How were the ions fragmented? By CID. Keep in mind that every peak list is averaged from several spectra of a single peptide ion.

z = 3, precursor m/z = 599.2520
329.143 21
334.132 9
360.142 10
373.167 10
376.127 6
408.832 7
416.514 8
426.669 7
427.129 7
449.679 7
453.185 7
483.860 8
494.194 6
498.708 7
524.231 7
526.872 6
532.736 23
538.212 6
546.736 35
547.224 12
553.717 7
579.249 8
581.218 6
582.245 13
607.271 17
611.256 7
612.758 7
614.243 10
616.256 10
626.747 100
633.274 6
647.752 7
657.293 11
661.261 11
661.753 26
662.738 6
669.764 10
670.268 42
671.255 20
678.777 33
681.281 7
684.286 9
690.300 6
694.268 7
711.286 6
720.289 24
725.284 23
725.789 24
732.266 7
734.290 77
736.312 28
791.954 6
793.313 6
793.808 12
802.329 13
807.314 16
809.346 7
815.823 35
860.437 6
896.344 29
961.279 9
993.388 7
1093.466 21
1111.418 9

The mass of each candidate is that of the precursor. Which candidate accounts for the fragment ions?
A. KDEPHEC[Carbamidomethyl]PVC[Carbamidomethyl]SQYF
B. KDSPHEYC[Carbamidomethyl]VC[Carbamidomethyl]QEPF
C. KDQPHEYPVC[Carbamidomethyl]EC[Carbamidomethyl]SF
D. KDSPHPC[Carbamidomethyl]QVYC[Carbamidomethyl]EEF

Answer: A (KDEPHEC[Carbamidomethyl]PVC[Carbamidomethyl]SQYF). Matched b and y fragment ions: 11 for A, 1 for B, 1 for C and 1 for D.

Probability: 99%
Annotated peaks: b10++ = 626.747; b12++ = 734.290; b11++ = 670.268; b9++ = 546.736; b13++ = 815.823; b7 = 896.344; b6 = 736.312; b11-NH3++ = 661.753; b12-NH3++ = 725.789; b12-H2O++ = 725.284; y2 = 329.143; b5 = 607.271; b13-NH3++ = 807.314; b11-H2O++ = 661.261; b3 = 373.167; b6-NH3++ = 360.142; b8 = 993.388; b4-NH3 = 453.185; HEC[Carbamidomethyl] internal = 427.129; C[Carbamidomethyl]SQ internal = 376.127; b9-NH3++ = 538.212